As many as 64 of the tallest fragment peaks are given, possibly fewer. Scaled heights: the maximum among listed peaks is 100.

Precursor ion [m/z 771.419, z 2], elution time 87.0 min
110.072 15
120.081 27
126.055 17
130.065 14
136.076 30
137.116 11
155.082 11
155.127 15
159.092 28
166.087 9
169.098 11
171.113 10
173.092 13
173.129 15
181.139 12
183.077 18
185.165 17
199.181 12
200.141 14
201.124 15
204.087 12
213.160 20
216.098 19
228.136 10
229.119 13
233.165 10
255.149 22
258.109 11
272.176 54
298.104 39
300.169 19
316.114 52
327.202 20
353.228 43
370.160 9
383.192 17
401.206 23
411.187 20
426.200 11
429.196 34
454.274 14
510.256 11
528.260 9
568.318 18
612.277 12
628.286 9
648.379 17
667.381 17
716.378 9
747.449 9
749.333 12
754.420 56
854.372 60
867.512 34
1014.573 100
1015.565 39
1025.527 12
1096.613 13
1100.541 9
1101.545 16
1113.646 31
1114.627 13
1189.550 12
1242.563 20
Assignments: y1 at 155.127; y3 at 353.228; y4 at 454.274; y5 at 568.318; y6 at 667.381; y7 at 754.420; y8 at 867.512; y9 at 1014.573; y10 at 1113.646; b3 at 316.114; b4 at 429.196; b5 at 528.260; y1-H2O at 137.116; y10-NH3 at 1096.613; b2-H2O at 183.077; b3-H2O at 298.104; b4-H2O at 411.187; b5-H2O at 510.256; a2 at 173.092; a4 at 401.206; IS-CO internal at 173.129; LV-CO internal at 185.165; IS internal at 201.124; LV internal at 213.160; NT internal at 216.098; DL internal at 229.119; immonium F at 120.081
Putative peptide: EADLVFISVNTPTK[Label:13C(6)15N(2)] (prob. 0.99)
Calculated monoisotopic mass: 1540.8228 Da
Backbone bonds with an ion: 10 of 13
Protein's organism: Homo sapiens

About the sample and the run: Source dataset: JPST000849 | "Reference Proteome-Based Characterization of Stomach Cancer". The biological source of the sample is Homo sapiens. Recorded for this sample: strain: SNU-1; material: cells; health: stomach cancer; fraction: fraction 7. Digestion: trypsin. Acquired on Q Exactive with HCD.